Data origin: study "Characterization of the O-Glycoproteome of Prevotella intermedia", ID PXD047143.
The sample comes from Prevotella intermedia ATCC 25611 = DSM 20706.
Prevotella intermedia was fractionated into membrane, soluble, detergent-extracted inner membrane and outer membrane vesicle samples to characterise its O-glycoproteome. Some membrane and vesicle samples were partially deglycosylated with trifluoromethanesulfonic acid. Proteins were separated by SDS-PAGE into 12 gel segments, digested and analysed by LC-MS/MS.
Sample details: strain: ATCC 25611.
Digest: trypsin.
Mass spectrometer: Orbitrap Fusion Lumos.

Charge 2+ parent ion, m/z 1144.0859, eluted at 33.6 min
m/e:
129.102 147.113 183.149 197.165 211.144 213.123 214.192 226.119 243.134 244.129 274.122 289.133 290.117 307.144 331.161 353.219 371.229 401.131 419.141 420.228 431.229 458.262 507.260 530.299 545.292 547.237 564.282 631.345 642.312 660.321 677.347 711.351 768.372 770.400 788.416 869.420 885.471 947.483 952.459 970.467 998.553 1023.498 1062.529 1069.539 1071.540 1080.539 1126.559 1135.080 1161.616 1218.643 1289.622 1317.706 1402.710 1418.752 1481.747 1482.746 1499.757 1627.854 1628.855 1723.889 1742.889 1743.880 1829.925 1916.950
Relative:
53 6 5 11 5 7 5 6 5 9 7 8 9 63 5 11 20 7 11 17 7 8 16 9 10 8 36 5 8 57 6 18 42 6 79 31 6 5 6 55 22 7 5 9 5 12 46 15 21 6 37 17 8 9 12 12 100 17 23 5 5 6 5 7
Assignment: KIESSDKPIYGVTTGFGSLC[Carbamidomethyl]K - almost certain, 99%
Modified residues: carbamidomethylation on C20
Molecular formula: C101H163N25O33S
Error: +0.3 ppm
Explained intensity: 94%
Bonds covered: 19 of 20
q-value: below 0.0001
Order not fixed by the main ion series: K1-I2
Peak assignments: 129.102 = y1-H2O, 147.113 = y1, 183.149 = PI-CO internal, 211.144 = PI internal, 214.192 = a2, 243.134 = IE internal, 244.129 = DK internal, 274.122 = LC[Carbamidomethyl] internal, 289.133 = y2-H2O, 290.117 = y2-NH3, 307.144 = y2, 331.161 = SDK internal, 353.219 = b3-H2O, 371.229 = b3, 419.141 = ESSD internal, 420.228 = y3, 431.229 = PIYG internal, 458.262 = b4, 507.260 = y4, 530.299 = PIYGV internal, 545.292 = b5, 564.282 = y5, 631.345 = PIYGVT internal, 642.312 = b6-H2O, 660.321 = b6, 711.351 = y6, 768.372 = y7, 770.400 = b7-H2O, 788.416 = b7, 869.420 = y8, 885.471 = b8, 952.459 = y9-H2O, 970.467 = y9, 998.553 = b9, 1023.498 = y19++, 1062.529 = b20-NH3++, 1069.539 = y10, 1126.559 = y11, 1135.080 = p-H2O++, 1161.616 = b10, 1218.643 = b11, 1289.622 = y12, 1317.706 = b12, 1402.710 = y13, 1418.752 = b13, 1481.747 = y14-H2O, 1482.746 = y14-NH3, 1499.757 = y14, 1627.854 = y15, 1628.855 = y15 iso1, 1723.889 = b16, 1742.889 = y16, 1743.880 = y16 iso1, 1829.925 = y17, 1916.950 = y18